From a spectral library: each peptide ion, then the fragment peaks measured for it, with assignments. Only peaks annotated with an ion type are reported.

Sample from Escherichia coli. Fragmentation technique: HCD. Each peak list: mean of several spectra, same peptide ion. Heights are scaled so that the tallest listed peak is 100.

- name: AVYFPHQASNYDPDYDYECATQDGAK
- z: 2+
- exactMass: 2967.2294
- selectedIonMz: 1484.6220
101.071 5 [imm Q] | 110.071 29 [imm H] | 120.081 7 [imm F] | 129.102 21 [y1-H2O] | 130.086 14 [y1-NH3] |
136.075 100 [imm Y] | 143.118 12 [a2] | 147.113 24 [y1] | 171.112 20 [b2] | 200.103 2 [int QA] |
202.082 2 [int SN] | 207.124 23 [int PH-CO] | 212.103 2 [int TQ-H2O] | 218.149 7 [y2] | 230.113 6 [int TQ] |
235.118 83 [int PH] | 266.124 15 [int HQ] | 275.171 50 [y3] | 283.143 13 [int YF-CO] | 293.112 4 [int YE] |
301.113 3 [int QDG] | 311.138 5 [int YF] | 327.129 3 [int TQD-H2O] | 328.113 4 [int DPD] | 334.175 37 [b3] |
337.161 4 [int HQA] | 345.140 5 [int TQD] | 363.177 34 [int PHQ] | 372.150 4 [int QDGA] | 372.187 3 [y4-H2O] |
382.187 6 [int FPH] | 390.197 27 [y4] | 396.121 3 [int YEC] | 434.214 12 [int PHQA] | 453.249 4 [a4] |
481.244 3 [b4] | 500.246 7 [y5-H2O] | 501.228 13 [y5-NH3] | 510.244 3 [int FPHQ] | 518.256 12 [y5] |
521.245 4 [int PHQAS] | 550.301 3 [a5] | 578.296 2 [b5] | 601.293 2 [y6-H2O] | 619.304 24 [y6] |
635.288 6 [int PHQASN] | 673.308 3 [y7-NH3] | 687.360 5 [a6] | 690.340 13 [y7] | 715.354 10 [b6] |
783.281 5 [int PDYDYE] | 793.349 18 [y8] | 843.413 12 [b7] | 914.454 6 [b8] | 922.391 7 [y9] |
1085.454 11 [y10] | 1200.476 4 [y11] | 1363.539 5 [y12] | 1393.611 8 [b12] | 1575.620 13 [y14]
//
Certainty: 99%

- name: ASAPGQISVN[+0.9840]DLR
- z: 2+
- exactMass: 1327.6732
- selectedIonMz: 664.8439
101.071 23 [imm Q] | 112.087 9 [imm R-NH3] | 131.082 9 [a2] | 141.066 15 [b2-H2O] | 158.092 16 [y1-NH3] |
159.077 13 [b2] | 175.119 84 [y1] | 212.103 17 [b3-H2O] | 226.119 13 [int APG] | 271.178 9 [y2-NH3] |
283.140 69 [int PGQ] | 288.203 100 [y2] | 354.177 9 [int APGQ] | 396.226 9 [int PGQI] | 403.231 39 [y3] |
518.256 36 [y4] | 550.292 11 [y10 2+] | 617.328 10 [y5] | 625.335 9 [b7] | 704.357 51 [y6] |
793.424 8 [b9-H2O] | 817.441 33 [y7] | 927.489 8 [y8-H2O] | 1002.521 35 [y9] | 1099.574 25 [y10]
//
Certainty: 99%

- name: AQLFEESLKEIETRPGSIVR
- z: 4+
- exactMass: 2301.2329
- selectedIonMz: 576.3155
175.119 40 [y1] | 183.077 63 [b2-NH3] | 200.103 100 [b2] | 313.189 13 [b3] | 443.267 73 [y8 2+] |
507.788 13 [y9 2+] | 528.974 18 [y14 3+] | 564.332 38 [y10 2+] | 571.988 22 [y15 3+] | 615.003 33 [y16 3+] |
620.340 12 [y11-NH3 2+] | 628.851 59 [y11 2+] | 664.025 92 [y17 3+] | 692.898 69 [y12 2+] | 701.720 62 [y18 3+] |
749.443 32 [y13 2+] | 792.958 84 [y14 2+] | 848.469 12 [y15-H2O 2+] | 857.480 80 [y15 2+] | 912.994 14 [y16-H2O 2+] |
913.490 20 [y16-NH3 2+] | 922.002 91 [y16 2+] | 995.539 18 [y17 2+]
//
Certainty: 99%